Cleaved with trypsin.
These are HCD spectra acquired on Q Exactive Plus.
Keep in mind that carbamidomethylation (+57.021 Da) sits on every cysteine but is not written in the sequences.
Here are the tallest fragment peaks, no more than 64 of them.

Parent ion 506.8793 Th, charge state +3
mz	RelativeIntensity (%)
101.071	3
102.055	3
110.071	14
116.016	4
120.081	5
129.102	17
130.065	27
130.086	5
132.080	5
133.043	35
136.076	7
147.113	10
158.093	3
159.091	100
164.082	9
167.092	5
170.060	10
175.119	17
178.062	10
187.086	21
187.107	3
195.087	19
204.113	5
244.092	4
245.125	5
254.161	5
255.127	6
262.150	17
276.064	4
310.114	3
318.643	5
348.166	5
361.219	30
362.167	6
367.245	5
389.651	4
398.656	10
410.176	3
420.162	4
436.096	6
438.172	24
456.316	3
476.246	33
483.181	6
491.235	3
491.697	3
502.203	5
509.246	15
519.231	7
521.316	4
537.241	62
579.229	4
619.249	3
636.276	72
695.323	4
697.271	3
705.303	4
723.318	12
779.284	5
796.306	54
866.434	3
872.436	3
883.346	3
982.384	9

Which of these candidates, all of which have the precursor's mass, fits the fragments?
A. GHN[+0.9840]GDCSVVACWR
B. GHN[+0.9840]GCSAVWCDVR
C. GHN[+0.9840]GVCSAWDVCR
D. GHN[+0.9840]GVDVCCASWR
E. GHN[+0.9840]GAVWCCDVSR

Answer: E (GHN[+0.9840]GAVWCCDVSR). b and y ions with a match: 4 for A, 3 for B, 3 for C, 4 for D and 17 for E.

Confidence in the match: 99%
Peaks accounted for: imm W at 159.091, y5+ at 636.276, b6+ at 537.241, y6+ at 796.306, imm C(cam) at 133.043, y4+ at 476.246, y3+ at 361.219, b5+ at 438.172, b2+ at 195.087, y1+ at 175.119, y2+ at 262.150, a6+ at 509.246, imm H at 110.071, b7+ at 723.318, y6++ at 398.656, y7+ at 982.384, b6-H2O+ at 519.231, y7-NH3++ at 483.181, b7++ at 362.167, int(CCD) at 436.096, y2-NH3+ at 245.125, a2+ at 167.092, y5++ at 318.643, y6-NH3+ at 779.284, b7-H2O+ at 705.303, int(CD) at 276.064, a7+ at 695.323, y6-H2O++ at 389.651, int(N[+0.9840]GA) at 244.092, b5-H2O+ at 420.162, y5-NH3+ at 619.249, y1-NH3+ at 158.093, b8+ at 883.346, b3+ at 310.114, a5+ at 410.176, int(VS) at 187.107, y7++ at 491.697